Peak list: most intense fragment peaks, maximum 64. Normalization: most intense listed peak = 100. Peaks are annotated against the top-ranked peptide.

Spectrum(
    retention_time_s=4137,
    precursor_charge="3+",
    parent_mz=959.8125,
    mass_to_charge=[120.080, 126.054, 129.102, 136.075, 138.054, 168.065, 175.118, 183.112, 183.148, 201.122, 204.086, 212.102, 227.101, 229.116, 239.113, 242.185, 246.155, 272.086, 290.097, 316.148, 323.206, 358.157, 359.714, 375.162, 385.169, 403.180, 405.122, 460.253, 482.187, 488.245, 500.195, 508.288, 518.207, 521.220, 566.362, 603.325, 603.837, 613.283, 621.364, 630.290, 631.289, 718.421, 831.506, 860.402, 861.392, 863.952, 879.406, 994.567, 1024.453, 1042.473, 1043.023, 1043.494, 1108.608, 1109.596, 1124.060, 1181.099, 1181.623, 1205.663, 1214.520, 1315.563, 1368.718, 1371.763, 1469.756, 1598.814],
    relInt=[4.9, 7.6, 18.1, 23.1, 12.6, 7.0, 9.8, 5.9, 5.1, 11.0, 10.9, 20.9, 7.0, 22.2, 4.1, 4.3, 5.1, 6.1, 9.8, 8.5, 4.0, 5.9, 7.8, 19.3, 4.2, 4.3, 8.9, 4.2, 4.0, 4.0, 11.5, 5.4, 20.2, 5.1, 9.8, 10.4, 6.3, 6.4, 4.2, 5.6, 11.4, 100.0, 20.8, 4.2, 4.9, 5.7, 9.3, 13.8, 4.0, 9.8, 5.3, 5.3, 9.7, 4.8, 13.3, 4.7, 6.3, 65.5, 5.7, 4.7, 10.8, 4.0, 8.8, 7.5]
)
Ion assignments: y1 +R 175.118 | y2 +A 246.155 | y4 +YV 508.288 | y5 +L 621.364 | y6 +P 718.421 | y6++ 359.714 | y7 +L 831.506 | y8 +Y 994.567 | y9 +N 1108.608 | y10 +P 1205.663 | y11 +Y 1368.718 | y12 +T 1469.756 | y13 +E 1598.814 | y14++ +K 863.952 | y18++ 1124.060 | b2 +LD 229.116 | b3 +S 316.148 | b4 +S 403.180 | b5 +D 518.207 | b6 +I 631.289 | b4-H2O 385.169 | b5-H2O 500.195 | b6-H2O 613.283 | a2 201.122 | int. PN 212.102 | int. LK 242.185 | int. DSS-H2O 272.086 | int. DSS 290.097 | int. N(deam)EL 358.157 | int. YPN 375.162 | int. DSSD 405.122 | int. PNYL 488.245 | int. IYN(deam)E 521.220 | imm. Y 136.075
Top candidate: LDSSDIYN(deam)ELKETYPNYLPLYVAR
Confidence: 99%
Formula: C132H197N29O43 | Source protein: Tripeptidyl-peptidase 2 (TPP2, P29144)

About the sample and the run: The sample comes from Homo sapiens. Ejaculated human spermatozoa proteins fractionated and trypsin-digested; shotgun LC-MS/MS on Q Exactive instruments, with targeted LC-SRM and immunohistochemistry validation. Conditions of this sample: material: ejaculated spermatozoa. The digesting enzyme was trypsin. The data were collected using HCD fragmentation.